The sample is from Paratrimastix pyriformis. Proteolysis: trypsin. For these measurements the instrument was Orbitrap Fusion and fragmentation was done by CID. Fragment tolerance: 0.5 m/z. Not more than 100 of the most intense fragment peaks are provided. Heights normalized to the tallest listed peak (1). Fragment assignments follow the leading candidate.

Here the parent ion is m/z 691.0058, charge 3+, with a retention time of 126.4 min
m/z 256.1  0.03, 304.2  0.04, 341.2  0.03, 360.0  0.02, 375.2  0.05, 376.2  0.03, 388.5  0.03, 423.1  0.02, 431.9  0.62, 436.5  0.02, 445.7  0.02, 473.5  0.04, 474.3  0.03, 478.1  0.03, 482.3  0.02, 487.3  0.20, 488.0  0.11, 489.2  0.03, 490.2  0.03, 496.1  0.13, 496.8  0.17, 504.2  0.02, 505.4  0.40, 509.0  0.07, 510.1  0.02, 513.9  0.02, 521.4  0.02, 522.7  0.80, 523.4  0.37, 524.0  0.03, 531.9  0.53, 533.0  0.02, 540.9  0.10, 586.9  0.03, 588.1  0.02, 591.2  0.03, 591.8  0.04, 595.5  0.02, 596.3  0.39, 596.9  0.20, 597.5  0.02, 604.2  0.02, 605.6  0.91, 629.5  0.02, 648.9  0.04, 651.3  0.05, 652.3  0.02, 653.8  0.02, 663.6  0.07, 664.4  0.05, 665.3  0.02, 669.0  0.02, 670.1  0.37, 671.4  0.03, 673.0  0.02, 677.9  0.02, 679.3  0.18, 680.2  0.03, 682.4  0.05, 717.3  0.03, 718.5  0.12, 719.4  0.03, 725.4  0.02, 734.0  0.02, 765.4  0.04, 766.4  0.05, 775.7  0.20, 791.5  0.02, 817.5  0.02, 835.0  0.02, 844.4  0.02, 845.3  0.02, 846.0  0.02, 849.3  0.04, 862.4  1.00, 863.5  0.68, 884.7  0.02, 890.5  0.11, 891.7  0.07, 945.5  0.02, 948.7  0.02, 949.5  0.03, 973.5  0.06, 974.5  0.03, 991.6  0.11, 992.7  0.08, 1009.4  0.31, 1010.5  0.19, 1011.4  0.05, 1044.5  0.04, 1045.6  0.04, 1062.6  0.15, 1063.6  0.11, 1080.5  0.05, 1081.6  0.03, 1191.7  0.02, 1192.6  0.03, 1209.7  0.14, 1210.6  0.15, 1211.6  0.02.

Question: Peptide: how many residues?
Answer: The peptide is 16 residues long.

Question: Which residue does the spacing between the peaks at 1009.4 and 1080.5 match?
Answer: Observed 71.1, residue mass 71.0, matched to alanine (A).

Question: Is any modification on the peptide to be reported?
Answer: Yes, it carries a TMT 6/10/11-plex tag on the N-terminus and oxidation on M9.

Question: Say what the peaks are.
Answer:
- y2, 304.2
- y3, 375.2
- y5, 651.3
- y6, 765.4
- y7, 862.4
- y7++, 431.9
- y8, 1009.4
- y8++, 505.4
- y9, 1080.5
- y9++, 540.9
- y11++, 648.9
- b4, 718.5
- b6, 890.5
- b7, 991.6
- b8, 1062.6
- b8++, 531.9
- b9, 1209.7
- b9-H2O++, 596.3
- b8-H2O++ or y4, 522.7
- b9++ or b3, 605.6
- b12++ or b5, 775.7
- y5 M+1, 652.3
- b4 M+1, 719.4
- y7 M+1, 863.5
- b7 M+1, 992.7
- y8 M+1, 1010.5
- b8 M+1, 1063.6
- y9 M+1, 1081.6

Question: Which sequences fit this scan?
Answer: (tmt)-FLDLGDTAM(ox)PNEFAER
Reliability: secure

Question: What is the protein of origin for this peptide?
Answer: Ubiquitinconjugating enzyme subfamily protein (PAPYR_6789, A0ABQ8UK41), residues 976 to 991.

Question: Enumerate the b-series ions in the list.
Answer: b4, b6, b7, b8 and b9.

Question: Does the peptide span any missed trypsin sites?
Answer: No missed sites.